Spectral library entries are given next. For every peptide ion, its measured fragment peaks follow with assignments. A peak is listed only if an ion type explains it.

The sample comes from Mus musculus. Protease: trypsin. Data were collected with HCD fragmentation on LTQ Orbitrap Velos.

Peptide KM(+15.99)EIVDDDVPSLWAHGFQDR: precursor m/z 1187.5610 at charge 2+
'175.119' '19.51' "y1",
'212.139' '13.94' "b2-CH4SO",
'215.139' '4.33' "int. EI-CO",
'243.134' '5.62' "int. EI",
'276.137' '7.14' "b2",
'277.084' '9.99' "int. M(+15.99)E",
'341.182' '9.14' "b3-CH4SO",
'346.088' '4.60' "int. DDD",
'390.168' '15.43' "int. M(+15.99)EI",
'405.181' '5.57' "b3",
'418.203' '4.76' "y3",
'445.154' '8.39' "int. VDDD",
'454.266' '11.80' "b4-CH4SO",
'490.269' '8.29' "a4",
'518.265' '6.20' "b4",
'553.338' '9.17' "b5-CH4SO",
'565.274' '6.04' "y4",
'617.336' '4.28' "b5",
'622.294' '29.52' "y5",
'657.313' '5.56' "y11²⁺",
'668.364' '8.29' "b6-CH4SO",
'692.349' '5.97' "int. PSLWAH",
'732.359' '3.86' "b6",
'742.331' '6.16' "y6-NH3",
'759.352' '25.93' "y6",
'783.386' '5.80' "b7-CH4SO",
'813.363' '4.05' "y7-NH3",
'830.389' '24.48' "y7",
'898.415' '13.77' "b8-CH4SO",
'962.413' '5.00' "b8",
'997.485' '6.99' "b9-CH4SO",
'1016.469' '21.26' "y8",
'1129.557' '6.60' "y9",
'1216.589' '7.39' "y10",
'1295.633' '5.71' "y11-H2O",
'1296.622' '10.22' "y11-NH3",
'1313.622' '100.00' "y11",
'1412.688' '34.23' "y12",
'1527.714' '17.75' "y13",
'1642.734' '14.76' "y14"
How sure: confident

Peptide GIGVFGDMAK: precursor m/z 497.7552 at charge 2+
'72.081' '24.65' "imm V",
'84.081' '15.16' "imm K-NH3",
'86.097' '100.00' "imm L/I",
'104.053' '6.19' "imm M",
'120.081' '35.23' "imm F",
'129.102' '47.49' "y1-H2O",
'130.086' '10.05' "y1-NH3",
'143.118' '96.29' "a2",
'147.112' '17.82' "y1",
'157.098' '3.85' "int. GV",
'171.113' '24.04' "b2",
'200.139' '3.93' "a3",
'201.123' '6.46' "y2-NH3",
'205.097' '2.93' "int. FG",
'218.150' '13.28' "y2",
'228.136' '18.60' "b3",
'304.095' '3.88' "int. GDM",
'320.123' '21.73' "int. FGD",
'349.191' '10.31' "y3",
'464.213' '4.07' "y4",
'521.236' '8.89' "y5",
'668.305' '9.92' "y6",
'824.387' '3.33' "y8"
How sure: confident

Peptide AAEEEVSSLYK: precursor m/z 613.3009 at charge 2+
'86.097' '41.55' "imm L/I",
'102.055' '58.40' "imm E",
'115.087' '100.00' "a2",
'129.102' '43.46' "y1-H2O",
'130.086' '18.92' "y1-NH3",
'136.076' '19.17' "imm Y",
'143.082' '91.11' "b2",
'147.113' '41.22' "y1",
'159.113' '57.47' "int. VS-CO",
'173.093' '20.35' "int. AE-CO",
'183.113' '10.15' "int. SL-H2O",
'187.107' '22.96' "int. VS",
'201.087' '23.31' "int. AE",
'201.125' '9.36' "int. SL",
'229.118' '7.09' "int. EV",
'231.096' '16.26' "int. EE-CO",
'241.081' '41.17' "int. EE-H2O",
'259.092' '29.20' "int. EE",
'272.123' '16.38' "b3",
'292.167' '10.18' "y2-H2O",
'310.176' '63.90' "y2",
'316.152' '10.57' "int. EVS",
'510.292' '24.60' "y4",
'597.323' '60.96' "y5",
'696.386' '28.65' "y6",
'825.440' '20.02' "y7",
'954.475' '17.23' "y8"
How sure: confident